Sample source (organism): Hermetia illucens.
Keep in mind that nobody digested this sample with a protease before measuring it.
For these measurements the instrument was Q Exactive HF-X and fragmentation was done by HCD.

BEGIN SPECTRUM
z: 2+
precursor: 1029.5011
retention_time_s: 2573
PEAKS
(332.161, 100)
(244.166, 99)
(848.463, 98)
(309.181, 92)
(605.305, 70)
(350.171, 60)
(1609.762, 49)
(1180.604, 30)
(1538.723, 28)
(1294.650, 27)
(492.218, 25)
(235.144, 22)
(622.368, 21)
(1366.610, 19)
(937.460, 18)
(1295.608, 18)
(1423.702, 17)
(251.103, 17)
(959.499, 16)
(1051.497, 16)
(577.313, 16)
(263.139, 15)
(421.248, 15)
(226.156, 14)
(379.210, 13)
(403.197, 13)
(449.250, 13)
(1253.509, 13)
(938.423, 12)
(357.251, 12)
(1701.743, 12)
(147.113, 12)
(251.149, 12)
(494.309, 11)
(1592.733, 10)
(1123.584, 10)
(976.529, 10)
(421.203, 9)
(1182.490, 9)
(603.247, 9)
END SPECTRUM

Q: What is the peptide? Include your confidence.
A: VSYVADENGFQPEGAHIPK
Match confidence: very strong, 99%

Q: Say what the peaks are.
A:
| m/z | ion |
|---|---|
| 332.161 | b3-H2O+ |
| 244.166 | y2+ |
| 848.463 | y8+ |
| 605.305 | int PEGAHI |
| 350.171 | b3+ |
| 1609.762 | y15+ |
| 1180.604 | y11+ |
| 1538.723 | y14+ |
| 1294.650 | y12+ |
| 492.218 | int PEGAH |
| 235.144 | int YV-CO |
| 622.368 | y6+ |
| 1423.702 | y13+ |
| 251.103 | int SY |
| 959.499 | y9-NH3+ |
| 263.139 | int YV |
| 226.156 | y2-H2O+ |
| 379.210 | int GAHI |
| 357.251 | y3+ |
| 1701.743 | b16+ |
| 147.113 | y1+ |
| 251.149 | int HI |
| 494.309 | y4+ |
| 1592.733 | y15-NH3+ |
| 1123.584 | y10+ |
| 976.529 | y9+ |

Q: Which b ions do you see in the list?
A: b3 and b16.

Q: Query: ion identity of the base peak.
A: Ion: b3-H2O+. m/z: 332.161. Corresponds to the first 3 residues (VSY), charge 1+ after loss of water.

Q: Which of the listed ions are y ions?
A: y1, y2, y3, y4, y6, y8, y9, y10, y11, y12, y13, y14 and y15.